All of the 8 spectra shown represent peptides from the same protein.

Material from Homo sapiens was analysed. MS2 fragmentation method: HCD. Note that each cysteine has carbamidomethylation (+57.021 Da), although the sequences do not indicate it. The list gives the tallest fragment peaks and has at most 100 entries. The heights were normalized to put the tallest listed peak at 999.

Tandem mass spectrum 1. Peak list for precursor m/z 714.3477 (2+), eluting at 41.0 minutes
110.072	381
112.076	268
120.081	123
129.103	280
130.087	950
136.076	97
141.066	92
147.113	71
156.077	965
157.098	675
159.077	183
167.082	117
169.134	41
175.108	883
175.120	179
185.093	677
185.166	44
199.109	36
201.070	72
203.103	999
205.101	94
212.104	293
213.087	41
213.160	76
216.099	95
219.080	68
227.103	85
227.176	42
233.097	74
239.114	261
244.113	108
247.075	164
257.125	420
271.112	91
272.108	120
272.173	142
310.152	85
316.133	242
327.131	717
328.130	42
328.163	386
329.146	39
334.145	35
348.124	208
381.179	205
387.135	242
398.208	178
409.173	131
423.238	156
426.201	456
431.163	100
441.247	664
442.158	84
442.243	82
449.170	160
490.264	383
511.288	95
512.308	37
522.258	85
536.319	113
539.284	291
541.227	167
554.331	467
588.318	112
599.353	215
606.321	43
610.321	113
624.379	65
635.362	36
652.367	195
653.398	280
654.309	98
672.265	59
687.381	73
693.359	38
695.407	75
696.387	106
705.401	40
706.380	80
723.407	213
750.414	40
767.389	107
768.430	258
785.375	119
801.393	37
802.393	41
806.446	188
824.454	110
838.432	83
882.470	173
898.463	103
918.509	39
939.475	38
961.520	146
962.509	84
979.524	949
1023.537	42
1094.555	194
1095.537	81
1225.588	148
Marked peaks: 156.077 y1 +H, 257.125 y2 +T, 328.163 y3 +A, 441.247 y4 +L, 554.331 y5 +I, 653.398 y6 +V, 768.430 y7 +D, 882.470 y8 +N, 979.524 y9 +P, 490.264 y9^2, 1094.555 y10 +D, 1225.588 y11 +M, 203.103 b2 +TT, 334.145 b3 +M, 449.170 b4 +D, 239.114 y2-H2O, 310.152 y3-H2O, 423.238 y4-H2O, 536.319 y5-H2O, 750.414 y7-H2O, 961.520 y9-H2O, 185.093 b2-H2O, 316.133 b3-H2O, 431.163 b4-H2O, 175.108 a2, 185.166 int. VI-CO, 205.101 int. TM-CO, 212.104 int. PN, 213.087 int. DP, 213.160 int. VI, 219.080 int. MD-CO, 227.176 int. IL, 233.097 int. TM, 247.075 int. MD, 327.131 int. DPN, 329.146 int. NDV, 348.124 int. TMD, 426.201 int. PNDV, 442.158 int. DPND, 539.284 int. PNDVI, 652.367 int. PNDVIL, 110.072 imm(H)
Call: TTMDPNDVILATH
Match probability: 0.99
Not ruled out: -

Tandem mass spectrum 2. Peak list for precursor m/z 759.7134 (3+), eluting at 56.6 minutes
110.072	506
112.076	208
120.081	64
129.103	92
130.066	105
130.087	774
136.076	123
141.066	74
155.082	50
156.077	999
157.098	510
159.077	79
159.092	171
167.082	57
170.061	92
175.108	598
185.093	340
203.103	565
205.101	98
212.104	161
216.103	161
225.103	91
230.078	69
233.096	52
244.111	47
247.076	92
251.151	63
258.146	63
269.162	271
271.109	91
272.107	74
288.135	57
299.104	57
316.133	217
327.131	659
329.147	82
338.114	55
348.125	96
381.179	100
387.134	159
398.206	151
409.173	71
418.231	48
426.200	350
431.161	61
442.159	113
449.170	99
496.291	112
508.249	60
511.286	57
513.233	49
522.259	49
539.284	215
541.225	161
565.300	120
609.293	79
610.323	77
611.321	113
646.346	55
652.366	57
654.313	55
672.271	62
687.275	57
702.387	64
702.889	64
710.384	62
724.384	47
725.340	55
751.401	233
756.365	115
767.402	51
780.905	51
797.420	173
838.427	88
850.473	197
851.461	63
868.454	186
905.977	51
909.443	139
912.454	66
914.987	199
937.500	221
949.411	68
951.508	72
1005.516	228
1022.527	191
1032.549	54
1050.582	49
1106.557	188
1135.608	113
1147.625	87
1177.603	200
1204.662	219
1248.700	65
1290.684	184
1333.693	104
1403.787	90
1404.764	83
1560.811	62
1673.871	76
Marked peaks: 156.077 y1 +H, 269.162 y2 +L, 496.291 y4 +NL, 611.321 y5 +D, 710.384 y6 +V, 797.420 y7 +S, 868.454 y8 +A, 1005.516 y9 +H, 1106.557 y10 +T, 1177.603 y11 +A, 1290.684 y12 +L, 1403.787 y13 +I, 702.387 y13^2, 914.987 y17^2, 203.103 b2 +TT, 449.170 b4 +MD, 251.151 y2-H2O, 905.977 y17-H2O^2, 185.093 b2-H2O, 316.133 b3-H2O, 431.161 b4-H2O, 175.108 a2, 258.146 int. ASV, 327.131 int. DPN, 329.147 int. NDV, 348.125 int. TMD, 426.200 int. PNDV, 442.159 int. DPND, 539.284 int. PNDVI, 652.366 int. PNDVIL, 110.072 imm(H), 702.889 y13^2 isotope
Call: TTMDPNDVILATHASVDNLLH
Match probability: 0.99
Not ruled out: -

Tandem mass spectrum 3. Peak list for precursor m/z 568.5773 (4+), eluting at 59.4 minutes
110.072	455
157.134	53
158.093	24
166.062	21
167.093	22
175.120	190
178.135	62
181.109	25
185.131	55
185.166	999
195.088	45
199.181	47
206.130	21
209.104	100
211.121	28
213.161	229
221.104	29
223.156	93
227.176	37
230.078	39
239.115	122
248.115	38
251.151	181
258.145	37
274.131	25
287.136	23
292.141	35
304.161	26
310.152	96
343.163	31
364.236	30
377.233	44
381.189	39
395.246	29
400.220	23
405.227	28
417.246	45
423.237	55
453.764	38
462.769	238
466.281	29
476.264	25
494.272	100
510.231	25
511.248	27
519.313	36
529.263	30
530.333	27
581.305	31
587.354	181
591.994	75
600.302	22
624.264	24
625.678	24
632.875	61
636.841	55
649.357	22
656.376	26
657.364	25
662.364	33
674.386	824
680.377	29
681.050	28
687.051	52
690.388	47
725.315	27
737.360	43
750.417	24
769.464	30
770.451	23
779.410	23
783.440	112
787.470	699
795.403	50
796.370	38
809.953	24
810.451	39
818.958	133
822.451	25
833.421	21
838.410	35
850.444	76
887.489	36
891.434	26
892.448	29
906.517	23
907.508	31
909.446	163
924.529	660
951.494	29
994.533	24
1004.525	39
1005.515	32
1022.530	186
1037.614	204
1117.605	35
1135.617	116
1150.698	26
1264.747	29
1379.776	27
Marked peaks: 175.120 y1 +R, 304.161 y2 +E, 417.246 y3 +L, 530.333 y4 +L, 587.354 y5 +G, 674.386 y6 +S, 787.470 y7 +L, 924.529 y8 +H, 462.769 y8^2, 1037.614 y9 +L, 519.313 y9^2, 1150.698 y10 +L, 1264.747 y11 +N, 632.875 y11^2, 1379.776 y12 +D, 690.388 y12^2, 783.440 y14^2 +SV, 818.958 y15^2 +A, 887.489 y16^2 +H, 591.994 y16^3, 625.678 y17^3 +T, 649.357 y18^3 +A, 687.051 y19^3 +L, 213.161 b2 +VI, 158.093 y1-NH3, 287.136 y2-NH3, 400.220 y3-NH3, 656.376 y6-H2O, 657.364 y6-NH3, 769.464 y7-H2O, 770.451 y7-NH3, 906.517 y8-H2O, 907.508 y8-NH3, 453.764 y8-H2O^2, 809.953 y15-H2O^2, 810.451 y15-NH3^2, 185.166 a2, 157.134 int. LA-CO, 181.109 int. HA-CO, 185.131 int. LA, 199.181 int. IL-CO, 209.104 int. HA, 211.121 int. TH-CO, 221.104 int. TH-H2O, 223.156 int. LH-CO, 227.176 int. IL, 230.078 int. DN, 239.115 int. TH, 251.151 int. LH, 258.145 int. ASV, 292.141 int. ATH-H2O, 310.152 int. ATH, 343.163 int. DNL, 364.236 int. LLH, 381.189 int. ATHA, 423.237 int. LATH, 110.072 imm(H)
Call: VILATHASVDNLLHLSGLLER
Match probability: 0.99
Not ruled out: -

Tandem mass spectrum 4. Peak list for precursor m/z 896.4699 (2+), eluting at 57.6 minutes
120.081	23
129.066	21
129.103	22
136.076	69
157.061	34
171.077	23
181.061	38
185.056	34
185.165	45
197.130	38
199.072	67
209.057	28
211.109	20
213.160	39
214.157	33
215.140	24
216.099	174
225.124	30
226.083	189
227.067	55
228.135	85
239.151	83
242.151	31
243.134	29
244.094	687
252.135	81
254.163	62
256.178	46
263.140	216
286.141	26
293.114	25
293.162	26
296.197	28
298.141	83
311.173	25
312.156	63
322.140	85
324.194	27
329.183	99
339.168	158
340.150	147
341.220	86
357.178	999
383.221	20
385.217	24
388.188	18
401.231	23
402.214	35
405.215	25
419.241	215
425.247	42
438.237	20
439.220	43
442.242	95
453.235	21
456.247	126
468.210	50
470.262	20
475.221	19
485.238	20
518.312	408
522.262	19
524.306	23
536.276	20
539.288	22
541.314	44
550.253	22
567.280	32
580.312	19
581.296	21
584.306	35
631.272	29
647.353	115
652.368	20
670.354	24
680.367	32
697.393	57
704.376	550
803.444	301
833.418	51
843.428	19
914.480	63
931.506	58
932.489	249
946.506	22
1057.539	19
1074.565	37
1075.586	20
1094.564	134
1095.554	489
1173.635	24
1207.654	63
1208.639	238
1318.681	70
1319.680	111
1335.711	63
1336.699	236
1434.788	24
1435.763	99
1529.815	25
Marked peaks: 263.140 y2 +PF, 419.241 y3 +R, 518.312 y4 +V, 647.353 y5 +E, 704.376 y6 +G, 803.444 y7 +V, 932.489 y8 +Q(deam), 1095.554 y9 +Y, 1208.639 y10 +L, 1336.699 y11 +Q, 1435.763 y12 +V, 244.094 b2 +NE, 357.178 b3 +L, 456.247 b4 +V, 584.306 b5 +Q, 697.393 b6 +L, 1529.815 b13, 401.231 y3-H2O, 402.214 y3-NH3, 914.480 y8-H2O, 1318.681 y11-H2O, 1319.680 y11-NH3, 226.083 b2-H2O, 227.067 b2-NH3, 339.168 b3-H2O, 340.150 b3-NH3, 438.237 b4-H2O, 439.220 b4-NH3, 567.280 b5-NH3, 680.367 b6-NH3, 843.428 b7-NH3, 216.099 a2, 329.183 a3, 185.165 int. LV-CO, 213.160 int. LV, 214.157 int. QL-CO, 215.140 int. EL-CO, 225.124 int. EL-H2O, 228.135 int. VQ, 242.151 int. QL, 243.134 int. EL, 254.163 int. RP, 256.178 int. VR, 286.141 int. Q(deam)VG, 293.114 int. YQ(deam), 341.220 int. LVQ, 405.215 int. QLY, 442.242 int. GEVR, 470.262 int. ELVQ, 120.081 imm(F), 136.076 imm(Y)
Call: NELVQLYQ(deam)VGEVRPF
Match probability: 0.99
Not ruled out: -

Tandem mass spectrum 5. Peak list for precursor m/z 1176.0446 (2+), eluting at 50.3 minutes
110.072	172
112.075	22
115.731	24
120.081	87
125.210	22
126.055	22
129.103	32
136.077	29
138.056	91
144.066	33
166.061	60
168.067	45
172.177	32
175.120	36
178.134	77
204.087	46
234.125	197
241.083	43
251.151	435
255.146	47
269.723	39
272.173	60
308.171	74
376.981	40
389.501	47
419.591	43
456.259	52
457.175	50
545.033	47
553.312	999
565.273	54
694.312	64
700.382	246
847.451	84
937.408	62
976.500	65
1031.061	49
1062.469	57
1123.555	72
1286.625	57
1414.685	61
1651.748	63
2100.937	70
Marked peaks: 175.120 y1 +R, 272.173 y2 +P, 456.259 y4 +PS, 553.312 y5 +P, 700.382 y6 +F, 847.451 y7 +F, 976.500 y8 +E, 1123.555 y9 +F, 1286.625 y10 +Y, 1414.685 y11 +Q, 2100.937 y17, 251.151 b2 +LH, 308.171 b3 +G, 565.273 b5 +QE, 694.312 b6 +E, 937.408 b8 +QD, 255.146 y2-NH3, 110.072 imm(H), 120.081 imm(F), 136.077 imm(Y)
Call: LHGQEEQDQYFEFFPPSPR
Match probability: 0.99
Not ruled out: -

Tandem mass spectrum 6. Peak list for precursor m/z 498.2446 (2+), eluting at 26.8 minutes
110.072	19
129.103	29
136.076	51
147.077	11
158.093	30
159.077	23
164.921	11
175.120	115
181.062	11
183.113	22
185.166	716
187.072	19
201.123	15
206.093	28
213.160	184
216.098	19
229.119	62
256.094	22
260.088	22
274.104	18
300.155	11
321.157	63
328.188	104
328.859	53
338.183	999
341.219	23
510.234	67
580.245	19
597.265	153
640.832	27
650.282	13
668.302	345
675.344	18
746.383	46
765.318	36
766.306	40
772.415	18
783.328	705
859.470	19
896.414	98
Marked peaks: 175.120 y1 +R, 338.183 y2 +Y, 510.234 y4 +GD, 597.265 y5 +S, 668.302 y6 +A, 783.328 y7 +D, 896.414 y8 +L, 213.160 b2 +VL, 328.188 b3 +D, 158.093 y1-NH3, 321.157 y2-NH3, 765.318 y7-H2O, 766.306 y7-NH3, 185.166 a2, 159.077 int. AS, 187.072 int. DA, 201.123 int. LD-CO, 216.098 int. ASG, 229.119 int. LD, 256.094 int. DAS-H2O, 260.088 int. SGD, 274.104 int. DAS, 300.155 int. LDA, 136.076 imm(Y)
Call: VLDASGDYR
Match probability: 0.99
Not ruled out: -

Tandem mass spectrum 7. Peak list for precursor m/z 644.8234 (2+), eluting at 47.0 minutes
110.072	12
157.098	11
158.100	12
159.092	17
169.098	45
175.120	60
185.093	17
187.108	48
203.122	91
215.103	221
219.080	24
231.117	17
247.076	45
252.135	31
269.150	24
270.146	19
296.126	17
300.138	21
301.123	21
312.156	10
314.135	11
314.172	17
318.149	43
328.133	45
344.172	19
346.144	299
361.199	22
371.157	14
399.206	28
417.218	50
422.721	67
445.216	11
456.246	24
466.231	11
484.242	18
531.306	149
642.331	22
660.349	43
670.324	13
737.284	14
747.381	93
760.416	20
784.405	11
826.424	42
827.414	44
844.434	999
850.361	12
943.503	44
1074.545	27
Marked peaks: 175.120 y1 +R, 361.199 y2 +W, 531.306 y4 +GL, 660.349 y5 +E, 747.381 y6 +S, 844.434 y7 +P, 422.721 y7^2, 943.503 y8 +V, 1074.545 y9 +M, 215.103 b2 +VD, 346.144 b3 +M, 445.216 b4 +V, 344.172 y2-NH3, 826.424 y7-H2O, 827.414 y7-NH3, 328.133 b3-H2O, 187.108 a2, 318.149 a3, 417.218 a4, 157.098 int. PS-CO, 185.093 int. PS, 203.122 int. MV-CO, 219.080 int. DM-CO, 231.117 int. MV, 247.076 int. DM, 296.126 int. PSE-H2O, 314.135 int. PSE, 371.157 int. PSEG, 484.242 int. PSEGL, 670.324 int. PSEGLW, 159.092 imm(W)
Call: VDMVPSEGLWR
Match probability: 0.99
Not ruled out: -

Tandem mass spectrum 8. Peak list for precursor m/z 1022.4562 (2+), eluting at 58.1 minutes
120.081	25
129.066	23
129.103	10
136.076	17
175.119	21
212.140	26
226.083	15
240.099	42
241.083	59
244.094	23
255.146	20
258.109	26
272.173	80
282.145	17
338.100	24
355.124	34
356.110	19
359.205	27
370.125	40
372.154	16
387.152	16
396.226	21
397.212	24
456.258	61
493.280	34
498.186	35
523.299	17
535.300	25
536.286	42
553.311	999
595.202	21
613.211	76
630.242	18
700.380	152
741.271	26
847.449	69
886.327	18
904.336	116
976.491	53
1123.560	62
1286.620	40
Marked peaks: 175.119 y1 +R, 272.173 y2 +P, 359.205 y3 +S, 456.258 y4 +P, 553.311 y5 +P, 700.380 y6 +F, 847.449 y7 +F, 976.491 y8 +E, 1123.560 y9 +F, 1286.620 y10 +Y, 258.109 b2 +QE, 387.152 b3 +E, 630.242 b5 +QD, 255.146 y2-NH3, 535.300 y5-H2O, 536.286 y5-NH3, 240.099 b2-H2O, 241.083 b2-NH3, 370.125 b3-NH3, 498.186 b4-NH3, 613.211 b5-NH3, 741.271 b6-NH3, 904.336 b7-NH3, 244.094 int. QD, 282.145 int. PPS, 372.154 int. QDQ, 120.081 imm(F), 136.076 imm(Y)
Call: QEEQDQYFEFFPPSPR
Match probability: 0.99
Not ruled out: -

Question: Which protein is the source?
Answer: Beta-1,4-glucuronyltransferase 1 (B4GAT1, O43505).

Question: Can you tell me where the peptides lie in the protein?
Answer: LHGQEEQDQYFEFFPPSPR (36-54), QEEQDQYFEFFPPSPR (39-54), VLDASGDYR (72-80), TTMDPNDVILATH (88-100), TTMDPNDVILATHASVDNLLH (88-108), VILATHASVDNLLHLSGLLER (95-115), VDMVPSEGLWR (228-238), NELVQLYQVGEVRPF (273-287).

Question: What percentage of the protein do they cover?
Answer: Residues covered: 82; residues in the protein: 415; coverage: 20%.